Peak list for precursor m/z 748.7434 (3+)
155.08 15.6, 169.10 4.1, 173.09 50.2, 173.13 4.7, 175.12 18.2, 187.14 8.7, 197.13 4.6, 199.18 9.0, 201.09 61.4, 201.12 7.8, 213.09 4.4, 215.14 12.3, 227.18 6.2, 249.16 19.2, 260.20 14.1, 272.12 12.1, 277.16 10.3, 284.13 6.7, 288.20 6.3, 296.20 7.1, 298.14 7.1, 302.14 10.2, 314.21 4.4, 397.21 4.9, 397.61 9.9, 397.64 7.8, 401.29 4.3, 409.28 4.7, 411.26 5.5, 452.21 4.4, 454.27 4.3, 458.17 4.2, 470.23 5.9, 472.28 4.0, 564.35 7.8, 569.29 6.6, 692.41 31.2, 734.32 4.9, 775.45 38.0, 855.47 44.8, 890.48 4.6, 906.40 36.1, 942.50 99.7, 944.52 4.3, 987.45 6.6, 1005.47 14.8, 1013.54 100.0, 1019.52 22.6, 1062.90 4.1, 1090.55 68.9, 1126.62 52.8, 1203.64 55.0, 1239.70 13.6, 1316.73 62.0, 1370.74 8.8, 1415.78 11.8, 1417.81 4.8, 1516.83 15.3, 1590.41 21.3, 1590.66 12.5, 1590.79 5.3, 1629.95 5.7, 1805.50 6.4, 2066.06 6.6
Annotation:
a2	173.09
b2	201.09
y2	260.20
b3	272.12
internal AET-H2O	284.13
internal LTV-H2O	296.20
internal AET	302.14
internal LTV	314.21
y4-H2O	454.27
y4	472.28
y6	775.45
y7	890.48
y8	1019.52
y9	1090.55
y10	1203.64
y11	1316.73
y12	1415.78
y13	1516.83
Peptide matches:
  AEAETILTVLLAEDFRPDLK, probability 99%
Theoretical neutral mass: 2243.2049 Da
Mass error: +1.5 ppm
Backbone bonds with an ion: 12 of 19
Source protein: Putative titin (G4V6G9)
Location: 653-672
Precursor neutral mass: 2243.208 Da

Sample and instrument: The origin of the sample is Schistosoma mansoni. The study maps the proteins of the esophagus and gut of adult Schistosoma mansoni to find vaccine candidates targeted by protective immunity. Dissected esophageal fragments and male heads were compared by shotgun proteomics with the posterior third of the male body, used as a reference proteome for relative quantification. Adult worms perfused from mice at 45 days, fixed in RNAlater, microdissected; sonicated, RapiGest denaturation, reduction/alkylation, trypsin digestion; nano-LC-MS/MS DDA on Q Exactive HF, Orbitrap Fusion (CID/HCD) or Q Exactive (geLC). The sample: material: esophageal fragment; time: adult, 45 days after mouse infection. Proteins were cut into peptides with trypsin.